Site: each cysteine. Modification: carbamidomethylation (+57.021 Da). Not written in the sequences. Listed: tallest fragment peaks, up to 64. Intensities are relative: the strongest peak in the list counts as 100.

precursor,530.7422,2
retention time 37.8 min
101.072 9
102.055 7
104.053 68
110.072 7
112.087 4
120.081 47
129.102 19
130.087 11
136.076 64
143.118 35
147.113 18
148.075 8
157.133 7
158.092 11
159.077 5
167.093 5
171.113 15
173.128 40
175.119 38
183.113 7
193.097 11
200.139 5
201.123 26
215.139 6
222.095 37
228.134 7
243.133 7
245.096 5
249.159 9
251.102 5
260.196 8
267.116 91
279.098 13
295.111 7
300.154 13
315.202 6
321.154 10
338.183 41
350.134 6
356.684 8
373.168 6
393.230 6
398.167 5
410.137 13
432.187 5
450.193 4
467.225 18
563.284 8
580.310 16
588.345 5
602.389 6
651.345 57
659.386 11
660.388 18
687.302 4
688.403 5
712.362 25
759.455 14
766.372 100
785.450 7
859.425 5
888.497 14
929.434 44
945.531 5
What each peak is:
| m/z | ion |
|---|---|
| 102.055 | immonium E |
| 104.053 | immonium M |
| 112.087 | immonium R-NH3 |
| 120.081 | immonium F |
| 136.076 | immonium Y |
| 158.092 | y1-NH3 |
| 175.119 | y1 |
| 215.139 | internal-IE-CO |
| 243.133 | internal-IE |
| 267.116 | a2 |
| 295.111 | b2 |
| 300.154 | internal-DAI |
| 321.154 | y2-NH3 |
| 338.183 | y2 |
| 410.137 | b3 |
| 450.193 | y3-NH3 |
| 467.225 | y3 |
| 563.284 | y4-NH3 |
| 580.310 | y4 |
| 651.345 | y5 |
| 766.372 | y6 |
Proposed sequence: M(ox)FDAIEYR
Probability correct: 0.99
PTMs: oxidation on M1; Elemental formula: C47H69N11O15S; Error: +0.3 ppm; Explained intensity: 55%; Backbone bonds with an ion: 6 of 7; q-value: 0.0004; Neutral mass: 1059.470 Da

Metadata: Proteolytic enzyme: trypsin. These are HCD spectra acquired on Q Exactive.